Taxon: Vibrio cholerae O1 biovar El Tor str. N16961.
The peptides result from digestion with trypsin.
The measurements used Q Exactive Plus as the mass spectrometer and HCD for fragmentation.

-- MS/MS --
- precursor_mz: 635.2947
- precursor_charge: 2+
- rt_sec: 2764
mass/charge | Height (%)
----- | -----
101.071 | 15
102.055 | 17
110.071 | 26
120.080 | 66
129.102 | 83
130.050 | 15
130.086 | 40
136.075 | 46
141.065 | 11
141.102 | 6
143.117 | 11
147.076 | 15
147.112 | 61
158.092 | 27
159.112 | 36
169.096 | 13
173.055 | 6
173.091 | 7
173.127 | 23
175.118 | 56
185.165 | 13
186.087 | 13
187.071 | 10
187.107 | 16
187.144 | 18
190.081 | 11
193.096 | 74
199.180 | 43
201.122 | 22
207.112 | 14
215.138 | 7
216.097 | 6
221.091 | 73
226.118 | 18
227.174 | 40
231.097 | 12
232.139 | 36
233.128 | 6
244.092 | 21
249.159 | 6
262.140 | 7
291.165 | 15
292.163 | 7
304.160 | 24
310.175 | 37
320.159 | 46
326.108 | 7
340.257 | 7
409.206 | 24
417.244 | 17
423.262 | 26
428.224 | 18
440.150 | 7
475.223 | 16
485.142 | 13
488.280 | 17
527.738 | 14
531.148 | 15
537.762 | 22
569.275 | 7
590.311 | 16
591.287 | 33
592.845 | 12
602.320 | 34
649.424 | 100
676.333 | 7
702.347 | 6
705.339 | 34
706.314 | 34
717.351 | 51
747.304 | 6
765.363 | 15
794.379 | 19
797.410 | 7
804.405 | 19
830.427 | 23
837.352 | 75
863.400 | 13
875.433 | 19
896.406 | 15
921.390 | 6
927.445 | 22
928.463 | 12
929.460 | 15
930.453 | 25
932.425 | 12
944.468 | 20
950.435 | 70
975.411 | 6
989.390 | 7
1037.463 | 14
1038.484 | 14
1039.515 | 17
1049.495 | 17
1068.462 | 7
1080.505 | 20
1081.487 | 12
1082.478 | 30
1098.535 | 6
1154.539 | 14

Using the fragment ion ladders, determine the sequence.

Precursor at m/z 635.2947 and 2+, hence neutral mass 1268.575 Da.

The y series is read from the C-terminus and starts from water plus a proton (19.018):
y1 147.112: +128.094 = K
y3 291.165: +144.053 = a gap that could be G + S
y4 428.224: +137.059 = H
y5 591.287: +163.063 = Y
y6 706.314: +115.027 = D
y7 837.352: +131.038 = M
y8 950.435: +113.083 = L/I
y9 1049.495: +99.060 = V
Interval from the last y ion to the full peptide (MH+): 220.09 = a gap that could be G + Y

b series read N-terminus first; origin at a proton (1.007):
b2 221.091: +220.084 = a gap that could be G + Y
b3 320.159: +99.068 = V

What the steps support is [220.084 Da]VLMDYH[144.053 Da]K; they leave the rest open. Read L as L or I.

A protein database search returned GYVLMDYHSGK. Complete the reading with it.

220.084 = GY (calculated 220.085)
144.053 = SG (calculated 144.053)
Total: 1268.586 Da calculated, 1268.575 Da from the precursor.

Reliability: 90%
Peak assignments:
y1-H2O: 129.102
y7: 837.352
a2: 193.096
b2: 221.091
y8: 950.435
y1: 147.112
imm Y: 136.075
b3: 320.159
y1-NH3: 130.086
y6: 706.314
y5: 591.287
imm H: 110.071
y4: 428.224
y9: 1049.495
y2-NH3: 187.107
y3: 291.165
y8-H2O: 932.425
a3: 292.163